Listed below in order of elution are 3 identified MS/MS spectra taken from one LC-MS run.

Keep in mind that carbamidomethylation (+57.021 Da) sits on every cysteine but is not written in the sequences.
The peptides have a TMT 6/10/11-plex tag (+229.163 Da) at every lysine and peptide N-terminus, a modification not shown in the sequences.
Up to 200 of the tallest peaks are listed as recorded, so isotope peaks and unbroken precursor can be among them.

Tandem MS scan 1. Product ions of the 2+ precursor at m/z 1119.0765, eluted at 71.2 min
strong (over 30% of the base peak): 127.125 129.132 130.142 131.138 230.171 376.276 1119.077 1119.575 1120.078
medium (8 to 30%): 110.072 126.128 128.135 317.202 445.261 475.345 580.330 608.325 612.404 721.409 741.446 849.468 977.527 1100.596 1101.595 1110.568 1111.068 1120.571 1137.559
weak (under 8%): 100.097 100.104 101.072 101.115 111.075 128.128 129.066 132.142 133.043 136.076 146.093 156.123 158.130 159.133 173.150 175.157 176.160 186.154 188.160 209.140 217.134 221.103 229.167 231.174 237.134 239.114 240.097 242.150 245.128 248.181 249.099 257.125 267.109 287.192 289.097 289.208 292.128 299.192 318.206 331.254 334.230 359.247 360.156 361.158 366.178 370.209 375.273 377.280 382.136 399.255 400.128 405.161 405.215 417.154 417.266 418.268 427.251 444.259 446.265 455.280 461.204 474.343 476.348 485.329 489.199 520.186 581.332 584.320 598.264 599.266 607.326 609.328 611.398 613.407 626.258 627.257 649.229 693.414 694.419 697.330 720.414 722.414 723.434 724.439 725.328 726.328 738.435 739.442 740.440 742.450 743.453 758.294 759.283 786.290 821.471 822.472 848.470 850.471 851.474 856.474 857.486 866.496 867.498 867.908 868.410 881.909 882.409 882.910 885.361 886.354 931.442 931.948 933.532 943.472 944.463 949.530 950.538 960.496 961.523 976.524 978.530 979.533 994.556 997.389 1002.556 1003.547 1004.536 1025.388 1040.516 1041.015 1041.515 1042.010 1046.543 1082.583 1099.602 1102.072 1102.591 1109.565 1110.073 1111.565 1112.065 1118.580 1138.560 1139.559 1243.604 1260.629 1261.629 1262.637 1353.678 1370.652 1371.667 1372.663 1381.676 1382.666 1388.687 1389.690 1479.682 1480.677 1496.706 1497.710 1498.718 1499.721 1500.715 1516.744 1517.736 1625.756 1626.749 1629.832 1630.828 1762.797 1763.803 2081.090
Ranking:
  SQYLQQCPFDEHVK (very high)
Calculated monoisotopic mass: 2236.1352 Da; Bond coverage: 13 of 13; From protein: Albumin (ALB, P02769)
Labelled peaks: y1 = 376.28, y2 = 475.35, y3 = 612.40, y4 = 741.45, y5 = 856.47, y6 = 1003.55, y7 = 1100.60, y8 = 1260.63, y9 = 1388.69, y10 = 1516.74, y11 = 1629.83, b1 = 317.20, b2 = 445.26, b3 = 608.33, b4 = 721.41, b5 = 849.47, b6 = 977.53, b7 = 1137.56, b9 = 1381.68, b10 = 1496.71, b11 = 1625.76, b12 = 1762.80, b12++ = 881.91, b13++ = 931.44, y1-NH3 = 359.25, y4-H2O = 723.43, y7-H2O = 1082.58, y8-NH3 = 1243.60, y9-NH3 = 1371.67, y10-NH3 = 1499.72, b2-H2O = 427.25, b6-NH3 = 960.50, b10-NH3 = 1479.68, a1 = 289.21, a2 = 417.27, a3 = 580.33, a4 = 693.41, a5 = 821.47, a6 = 949.53, a7 = 1109.57, a9 = 1353.68, p-NH3++ = 1110.57, p++ = 1119.08, int HV-CO = 209.14, int PF-CO = 217.13, int HV = 237.13, int EH-CO = 239.11, int LQ = 242.15, int PF = 245.13, int EH-H2O = 249.10, int QQ = 257.13, int EH = 267.11, int QC = 289.10, int QY = 292.13, int PFD = 360.16, int EHV = 366.18, int LQQ = 370.21, int DEH = 382.14, int CPF = 405.16, int QYL = 405.22, int QQC = 417.15, int PFDE = 489.20, int CPFD = 520.19, int PFDEH = 626.26, int PFDEHV = 725.33, imm(Q) = 101.07, imm(H) = 110.07, imm(C(cam)) = 133.04, imm(Y) = 136.08, intact tag = 230.17, reporter ion = 126.13, reporter ion = 127.13, reporter ion = 128.13, reporter ion = 128.14, reporter ion = 129.13, reporter ion = 130.14, reporter ion = 131.14, imm(H) isotope = 111.08, reporter ion isotope = 132.14, intact tag isotope = 231.17, b1 isotope = 318.21, int PFD isotope = 361.16, y1 isotope = 377.28, a2 isotope = 418.27, b2 isotope = 446.27, y2 isotope = 476.35, a3 isotope = 581.33, b3 isotope = 609.33, y3 isotope = 613.41, int PFDEH isotope = 627.26, a4 isotope = 694.42, b4 isotope = 722.41, y4-H2O isotope = 724.44, int PFDEHV isotope = 726.33, y4 isotope = 742.45, y4 2nd isotope = 743.45, a5 isotope = 822.47, b5 isotope = 850.47, b5 2nd isotope = 851.47, b12++ isotope = 882.41, b12++ 2nd isotope = 882.91, b13++ isotope = 931.95, a6 isotope = 950.54, b6 isotope = 978.53, b6 2nd isotope = 979.53, y7 isotope = 1101.60, y7 2nd isotope = 1102.59, p-NH3++ isotope = 1111.07, p-NH3++ 2nd isotope = 1111.57, p-NH3++ 3rd isotope = 1112.07, p++ isotope = 1119.58, p++ 2nd isotope = 1120.08, p++ 3rd isotope = 1120.57, b7 isotope = 1138.56, b7 2nd isotope = 1139.56, y8 isotope = 1261.63, y8 2nd isotope = 1262.64, y9-NH3 isotope = 1372.66, y9 isotope = 1389.69, b10-NH3 isotope = 1480.68, b10 isotope = 1497.71, b10 2nd isotope = 1498.72, y10-NH3 isotope = 1500.72, y10 isotope = 1517.74, b11 isotope = 1626.75, y11 isotope = 1630.83, b12 isotope = 1763.80

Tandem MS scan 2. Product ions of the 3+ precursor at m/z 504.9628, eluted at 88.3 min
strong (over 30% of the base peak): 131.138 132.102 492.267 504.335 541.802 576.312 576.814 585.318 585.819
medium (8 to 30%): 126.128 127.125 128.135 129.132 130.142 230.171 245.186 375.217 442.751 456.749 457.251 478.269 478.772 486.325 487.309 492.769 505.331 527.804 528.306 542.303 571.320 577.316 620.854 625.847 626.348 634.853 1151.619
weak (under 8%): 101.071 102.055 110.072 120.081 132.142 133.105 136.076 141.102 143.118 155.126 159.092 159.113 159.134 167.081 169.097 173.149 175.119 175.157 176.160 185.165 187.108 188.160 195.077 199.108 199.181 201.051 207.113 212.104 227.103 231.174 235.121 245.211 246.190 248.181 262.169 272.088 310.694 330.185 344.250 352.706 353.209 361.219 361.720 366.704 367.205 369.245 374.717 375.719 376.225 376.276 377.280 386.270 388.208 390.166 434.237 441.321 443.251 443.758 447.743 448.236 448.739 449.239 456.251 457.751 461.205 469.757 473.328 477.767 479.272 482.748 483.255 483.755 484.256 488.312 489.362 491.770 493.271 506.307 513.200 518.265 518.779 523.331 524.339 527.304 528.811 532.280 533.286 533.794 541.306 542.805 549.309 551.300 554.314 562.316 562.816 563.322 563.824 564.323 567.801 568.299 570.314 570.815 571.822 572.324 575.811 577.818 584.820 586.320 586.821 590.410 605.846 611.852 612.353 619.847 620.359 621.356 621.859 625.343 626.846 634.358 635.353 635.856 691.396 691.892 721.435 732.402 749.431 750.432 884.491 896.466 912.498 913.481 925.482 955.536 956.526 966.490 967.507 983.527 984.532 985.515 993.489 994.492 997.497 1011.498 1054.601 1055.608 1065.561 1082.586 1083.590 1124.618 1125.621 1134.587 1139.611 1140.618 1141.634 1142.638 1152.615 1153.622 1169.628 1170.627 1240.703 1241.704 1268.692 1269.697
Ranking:
  RHPEYAVSVLL (very high)
Calculated monoisotopic mass: 1511.8663 Da; Bond coverage: 10 of 10; From protein: Albumin (ALB, P02769)
Labelled peaks: y1 = 132.10, y2 = 245.19, b1 = 386.27, b2 = 523.33, b2++ = 262.17, b3++ = 310.69, b4 = 749.43, b4++ = 375.22, b5 = 912.50, b5++ = 456.75, b6 = 983.53, b6++ = 492.27, b7 = 1082.59, b7++ = 541.80, b8 = 1169.63, b8++ = 585.32, b9 = 1268.69, b9++ = 634.85, b10++ = 691.40, b4-NH3 = 732.40, b4-NH3++ = 366.70, b5-H2O++ = 447.74, b5-NH3++ = 448.24, b6-NH3++ = 483.76, b7-NH3 = 1065.56, b7-NH3++ = 533.29, b8-H2O = 1151.62, b8-H2O++ = 576.31, b9-H2O++ = 625.85, a4 = 721.44, a5 = 884.49, a6 = 955.54, a7 = 1054.60, a8 = 1141.63, a9 = 1240.70, int VS-CO = 159.11, int VS-H2O = 169.10, int VS = 187.11, int PE-CO = 199.11, int PE = 227.10, int HP = 235.12, int PEY = 390.17, int PEYA = 461.21, imm(E) = 102.06, imm(H) = 110.07, imm(Y) = 136.08, intact tag = 230.17, reporter ion = 126.13, reporter ion = 127.13, reporter ion = 128.14, reporter ion = 129.13, reporter ion = 130.14, reporter ion = 131.14, reporter ion isotope = 132.14, y1 isotope = 133.11, intact tag isotope = 231.17, y2 isotope = 246.19, b4-NH3++ isotope = 367.21, b4++ isotope = 375.72, b5-NH3++ isotope = 448.74, b5-NH3++ 2nd isotope = 449.24, b5++ isotope = 457.25, b5++ 2nd isotope = 457.75, b6-NH3++ isotope = 484.26, b6++ isotope = 492.77, b6++ 2nd isotope = 493.27, b2 isotope = 524.34, b7++ isotope = 542.30, b7++ 2nd isotope = 542.81, b8-H2O++ isotope = 576.81, b8-H2O++ 2nd isotope = 577.32, b8-H2O++ 3rd isotope = 577.82, b8++ isotope = 585.82, b8++ 2nd isotope = 586.32, b8++ 3rd isotope = 586.82, b9-H2O++ isotope = 626.35, b9-H2O++ 2nd isotope = 626.85, b9++ isotope = 635.35, b9++ 2nd isotope = 635.86, b10++ isotope = 691.89, b4 isotope = 750.43, b6 isotope = 984.53, a7 isotope = 1055.61, b7 isotope = 1083.59, a8 isotope = 1142.64, b8-H2O isotope = 1152.62, b8-H2O 2nd isotope = 1153.62, b8 isotope = 1170.63, a9 isotope = 1241.70, b9 isotope = 1269.70

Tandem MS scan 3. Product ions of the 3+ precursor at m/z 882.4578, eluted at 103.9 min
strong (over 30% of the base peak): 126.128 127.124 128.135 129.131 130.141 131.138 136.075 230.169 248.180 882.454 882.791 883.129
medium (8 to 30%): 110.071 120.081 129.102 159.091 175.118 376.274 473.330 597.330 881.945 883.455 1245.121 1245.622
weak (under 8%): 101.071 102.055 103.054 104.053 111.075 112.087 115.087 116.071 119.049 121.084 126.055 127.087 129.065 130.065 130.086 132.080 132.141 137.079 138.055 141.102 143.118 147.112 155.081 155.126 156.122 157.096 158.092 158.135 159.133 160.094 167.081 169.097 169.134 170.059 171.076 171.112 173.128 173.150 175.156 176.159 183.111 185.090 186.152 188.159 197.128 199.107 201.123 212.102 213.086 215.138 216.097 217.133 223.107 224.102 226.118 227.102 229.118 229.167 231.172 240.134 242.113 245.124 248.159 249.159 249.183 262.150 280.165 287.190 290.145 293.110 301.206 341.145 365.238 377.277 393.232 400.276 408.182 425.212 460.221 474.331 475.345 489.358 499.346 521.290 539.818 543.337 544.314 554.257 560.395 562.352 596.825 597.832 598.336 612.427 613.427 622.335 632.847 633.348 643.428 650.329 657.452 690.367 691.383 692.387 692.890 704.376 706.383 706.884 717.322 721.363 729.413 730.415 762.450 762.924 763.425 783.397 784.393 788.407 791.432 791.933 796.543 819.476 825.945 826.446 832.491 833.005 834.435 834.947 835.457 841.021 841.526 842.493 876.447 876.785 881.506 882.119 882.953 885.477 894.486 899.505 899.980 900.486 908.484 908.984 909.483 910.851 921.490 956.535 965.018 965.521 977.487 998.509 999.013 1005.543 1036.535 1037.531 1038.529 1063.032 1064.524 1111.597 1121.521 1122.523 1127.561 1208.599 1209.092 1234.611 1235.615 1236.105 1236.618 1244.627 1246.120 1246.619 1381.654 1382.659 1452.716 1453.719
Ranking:
  YQEAKDAFLGSFLYEYSR (very high)
Calculated monoisotopic mass: 2644.3579 Da; Bond coverage: 17 of 17; From protein: Albumin (ALB, P02769)
Labelled peaks: y1 = 175.12, y2 = 262.15, y3 = 425.21, y4 = 554.26, y5 = 717.32, y9 = 1121.52, y10 = 1234.61, y11 = 1381.65, y12 = 1452.72, y15++ = 998.51, y16++ = 1063.03, b1 = 393.23, b2 = 521.29, b3 = 650.33, b4 = 721.36, b5++ = 539.82, b6++ = 597.33, b7++ = 632.85, b8++ = 706.38, b9++ = 762.92, b10++ = 791.43, b11++ = 834.95, b12++ = 908.48, b13++ = 965.02, y1-NH3 = 158.09, y2-NH3 = 245.12, y3-NH3 = 408.18, b11-H2O++ = 825.95, b12-NH3++ = 899.98, a1 = 365.24, a3 = 622.34, p-H2O+++ = 876.45, p+++ = 882.45, imm(Q) = 101.07, imm(E) = 102.06, imm(R-NH3) = 112.09, imm(F) = 120.08, imm(Y) = 136.08, intact tag = 230.17, reporter ion = 126.13, reporter ion = 127.12, reporter ion = 128.14, reporter ion = 129.13, reporter ion = 130.14, reporter ion = 131.14, imm(F) isotope = 121.08, reporter ion isotope = 132.14, imm(Y) isotope = 137.08, intact tag isotope = 231.17, b6++ isotope = 597.83, b6++ 2nd isotope = 598.34, b7++ isotope = 633.35, b8++ isotope = 706.88, b9++ isotope = 763.43, b10++ isotope = 791.93, b11-H2O++ isotope = 826.45, p-H2O+++ isotope = 876.79, p+++ isotope = 882.79, p+++ 2nd isotope = 883.13, p+++ 3rd isotope = 883.46, b12-NH3++ isotope = 900.49, b12++ isotope = 908.98, b12++ 2nd isotope = 909.48, b13++ isotope = 965.52, y15++ isotope = 999.01, y9 isotope = 1122.52, y10 isotope = 1235.62, y10 2nd isotope = 1236.62, y11 isotope = 1382.66, y12 isotope = 1453.72

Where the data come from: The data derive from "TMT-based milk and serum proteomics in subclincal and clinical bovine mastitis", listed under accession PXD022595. This sample is of Bos taurus origin. Naturally occurring bovine mastitis was studied by quantifying milk and serum proteome changes in healthy cows, cows with subclinical mastitis and cows with clinical mastitis. Samples from individual cows were TMT sixplex labelled together with a pooled internal standard and analysed by shotgun LC-MS/MS; these runs are the serum sets. BCA protein assay; 35 µg protein reduced (DTT), alkylated (IAA), acetone-precipitated, trypsin-digested; TMT sixplex labelling with pooled internal standard; DDA LC-MS/MS on Q Exactive. The sample: material: serum. Proteolysis: trypsin. Data were collected on Q Exactive.